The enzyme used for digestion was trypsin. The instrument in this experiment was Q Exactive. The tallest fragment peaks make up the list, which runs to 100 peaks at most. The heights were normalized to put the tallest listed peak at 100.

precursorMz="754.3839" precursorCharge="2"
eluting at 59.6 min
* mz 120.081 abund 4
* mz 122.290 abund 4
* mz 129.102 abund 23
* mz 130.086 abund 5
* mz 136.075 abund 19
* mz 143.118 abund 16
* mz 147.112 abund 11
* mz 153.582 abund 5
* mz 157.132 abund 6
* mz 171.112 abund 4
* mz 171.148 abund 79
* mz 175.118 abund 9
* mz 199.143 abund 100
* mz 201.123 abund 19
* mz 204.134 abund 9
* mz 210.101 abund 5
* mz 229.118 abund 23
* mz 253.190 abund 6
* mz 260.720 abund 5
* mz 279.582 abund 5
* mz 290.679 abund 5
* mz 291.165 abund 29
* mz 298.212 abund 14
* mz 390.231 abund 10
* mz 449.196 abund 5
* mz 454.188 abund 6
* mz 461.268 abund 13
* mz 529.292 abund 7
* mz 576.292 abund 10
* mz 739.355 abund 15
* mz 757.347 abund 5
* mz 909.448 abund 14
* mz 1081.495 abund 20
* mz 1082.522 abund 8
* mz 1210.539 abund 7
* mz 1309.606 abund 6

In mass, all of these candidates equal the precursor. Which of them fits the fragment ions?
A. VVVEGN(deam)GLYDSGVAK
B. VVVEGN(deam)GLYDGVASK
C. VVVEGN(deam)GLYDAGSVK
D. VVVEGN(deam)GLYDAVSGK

Pick D, VVVEGN(deam)GLYDAVSGK. b and y ion matches: 9 for A, 9 for B, 10 for C and 12 for D.

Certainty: 0.98
Assignments: y1-H2O = 129.102, y1-NH3 = 130.086, immonium Y = 136.075, internal GL-CO = 143.118, y1 = 147.112, internal GL = 171.112, a2 = 171.148, b2 = 199.143, internal VE-CO = 201.123, y2 = 204.134, internal VE = 229.118, y3 = 291.165, b3 = 298.212, y4 = 390.231, internal N(deam)GLY = 449.196, y5 = 461.268, y6 = 576.292, y7 = 739.355, y9 = 909.448, y11 = 1081.495, y12 = 1210.539, y13 = 1309.606